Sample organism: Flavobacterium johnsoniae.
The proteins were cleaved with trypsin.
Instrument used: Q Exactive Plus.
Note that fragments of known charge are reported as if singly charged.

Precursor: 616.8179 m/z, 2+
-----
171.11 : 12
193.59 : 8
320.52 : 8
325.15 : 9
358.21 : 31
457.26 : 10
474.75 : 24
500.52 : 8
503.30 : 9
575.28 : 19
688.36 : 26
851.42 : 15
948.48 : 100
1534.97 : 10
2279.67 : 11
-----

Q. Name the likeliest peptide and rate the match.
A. GLNPYIEDVGR
Assignment confidence: 0.99

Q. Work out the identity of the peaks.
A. 575.28 y5, 688.36 y6 +I, 851.42 y7 +Y, 948.48 y8 +P, 474.75 y8²⁺, 171.11 b2 +GL

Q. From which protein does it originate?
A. Carboxymethylenebutenolidase (Fjoh_4137, A5FCC4), residues 110 to 120.

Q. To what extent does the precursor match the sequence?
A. Calculation gives m/z 616.8171, hence an error of +1.3 ppm.